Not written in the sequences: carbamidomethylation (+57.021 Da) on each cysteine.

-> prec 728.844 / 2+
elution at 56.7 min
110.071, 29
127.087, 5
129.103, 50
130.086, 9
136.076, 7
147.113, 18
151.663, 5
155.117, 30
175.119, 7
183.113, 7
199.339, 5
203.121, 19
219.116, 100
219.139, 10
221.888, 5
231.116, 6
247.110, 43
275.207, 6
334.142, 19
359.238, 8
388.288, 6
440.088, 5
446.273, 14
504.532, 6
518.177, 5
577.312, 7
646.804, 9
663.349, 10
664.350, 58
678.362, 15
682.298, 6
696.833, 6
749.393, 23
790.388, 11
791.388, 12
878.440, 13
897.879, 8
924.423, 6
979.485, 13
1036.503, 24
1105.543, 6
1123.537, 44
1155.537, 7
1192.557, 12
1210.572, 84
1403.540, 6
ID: M[Oxidation]VSSGTEATMSALR
Chance of being right: 99%
Cleavages seen: 11 of 13 | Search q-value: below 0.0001 | Protein: Glutamate-1-semialdehyde 2,1-aminomutase (hemL, A0ABM5LZJ0) | Observed mass: 1455.673 Da
Fragment ions:
y1 175.119
b2-CH4SO 183.113
a2 219.116
b2 247.110
b3 334.142
y3 359.238
y4 446.273
y5 577.312
y13-NH3 2+ 646.804
y6 678.362
y7 749.393
y8 878.440
y9 979.485
y10 1036.503
y11 1123.537
y12-H2O 1192.557
y12 1210.572

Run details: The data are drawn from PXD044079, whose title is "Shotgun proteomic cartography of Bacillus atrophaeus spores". The sample was prepared from Bacillus atrophaeus ATCC 9372. Enzyme: trypsin. The spectra were recorded on Q Exactive HF.